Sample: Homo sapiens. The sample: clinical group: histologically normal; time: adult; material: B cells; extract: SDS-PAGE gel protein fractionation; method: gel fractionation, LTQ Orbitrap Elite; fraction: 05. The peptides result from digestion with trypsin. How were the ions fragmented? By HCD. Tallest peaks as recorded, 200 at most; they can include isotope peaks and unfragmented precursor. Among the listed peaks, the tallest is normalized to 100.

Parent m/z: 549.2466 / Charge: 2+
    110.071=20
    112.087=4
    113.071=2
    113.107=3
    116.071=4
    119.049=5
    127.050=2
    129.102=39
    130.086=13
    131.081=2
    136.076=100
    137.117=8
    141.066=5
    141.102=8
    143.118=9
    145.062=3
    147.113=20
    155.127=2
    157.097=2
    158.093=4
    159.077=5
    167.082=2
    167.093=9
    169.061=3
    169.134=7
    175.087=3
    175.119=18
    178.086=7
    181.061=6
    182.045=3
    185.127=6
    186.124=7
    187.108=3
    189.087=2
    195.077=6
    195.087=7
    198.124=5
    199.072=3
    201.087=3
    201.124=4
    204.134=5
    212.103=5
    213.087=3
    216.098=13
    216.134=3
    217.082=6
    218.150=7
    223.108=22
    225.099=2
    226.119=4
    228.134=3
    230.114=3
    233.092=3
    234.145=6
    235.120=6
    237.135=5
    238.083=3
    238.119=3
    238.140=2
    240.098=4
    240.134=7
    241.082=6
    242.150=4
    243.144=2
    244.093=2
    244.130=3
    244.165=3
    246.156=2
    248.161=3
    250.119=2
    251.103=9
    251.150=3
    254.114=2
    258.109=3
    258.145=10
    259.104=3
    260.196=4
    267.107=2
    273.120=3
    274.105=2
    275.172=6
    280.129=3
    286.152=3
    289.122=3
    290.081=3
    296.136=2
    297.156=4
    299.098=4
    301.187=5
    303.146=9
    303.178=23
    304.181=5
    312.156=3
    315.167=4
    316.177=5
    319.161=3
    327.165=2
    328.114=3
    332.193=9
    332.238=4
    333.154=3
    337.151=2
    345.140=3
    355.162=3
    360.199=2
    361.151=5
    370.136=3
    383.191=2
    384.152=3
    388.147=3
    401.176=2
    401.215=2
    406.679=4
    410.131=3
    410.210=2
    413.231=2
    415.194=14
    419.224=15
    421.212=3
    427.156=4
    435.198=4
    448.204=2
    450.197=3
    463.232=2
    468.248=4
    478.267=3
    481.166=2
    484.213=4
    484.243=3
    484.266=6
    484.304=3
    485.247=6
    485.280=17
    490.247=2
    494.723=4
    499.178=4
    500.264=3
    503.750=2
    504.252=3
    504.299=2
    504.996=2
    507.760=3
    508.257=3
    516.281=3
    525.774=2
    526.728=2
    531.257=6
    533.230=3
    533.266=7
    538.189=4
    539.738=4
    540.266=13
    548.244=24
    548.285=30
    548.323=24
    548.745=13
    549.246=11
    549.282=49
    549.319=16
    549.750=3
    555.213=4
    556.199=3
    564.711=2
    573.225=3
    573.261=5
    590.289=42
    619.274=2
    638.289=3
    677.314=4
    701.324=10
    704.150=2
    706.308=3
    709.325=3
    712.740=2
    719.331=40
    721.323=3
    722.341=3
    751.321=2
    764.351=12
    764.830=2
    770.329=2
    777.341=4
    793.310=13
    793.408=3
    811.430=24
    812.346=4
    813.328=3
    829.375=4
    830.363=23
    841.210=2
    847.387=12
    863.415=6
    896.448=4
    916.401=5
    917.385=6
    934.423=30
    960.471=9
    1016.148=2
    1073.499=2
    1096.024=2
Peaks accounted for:
| m/z | ion |
|---|---|
| 147.113 | y_1 +K |
| 275.172 | y_2 +Q |
| 332.193 | y_3 +G |
| 419.224 | y_4 +S |
| 533.266 | y_5 +N |
| 590.289 | y_6 +G |
| 719.331 | y_7 +E |
| 847.387 | y_8 +Q |
| 934.423 | y_9 +S |
| 251.103 | b_2 +YS |
| 129.102 | y_1-18 |
| 130.086 | y_1-17 |
| 258.145 | y_2-17 |
| 315.167 | y_3-17 |
| 401.215 | y_4-18 |
| 573.261 | y_6-17 |
| 701.324 | y_7-18 |
| 829.375 | y_8-18 |
| 830.363 | y_8-17 |
| 415.194 | y_8-18^2 |
| 233.092 | b_2-18 |
| 361.151 | b_3-18 |
| 223.108 | a_2 |
| 549.246 | precursor^2 |
| 127.050 | internal SG-18 |
| 145.062 | internal SG |
| 216.098 | internal SQ |
| 230.114 | internal QE-28 |
| 240.098 | internal QE-18 |
| 258.109 | internal QE |
| 259.104 | internal GNS |
| 273.120 | internal SGQ |
| 345.140 | internal SQE |
| 388.147 | internal EGNS |
| 136.076 | imm. Y |
| 549.750 | precursor^2 isotope |
Best candidate: YSQEGNSGQK (99%)
Molecular formula: C44H68N14O19
Mass error: +0.1 ppm
Bond coverage: 9 of 9
Organism: Homo sapiens
Neutral mass: 1096.479 Da
Stretches of unproven order: none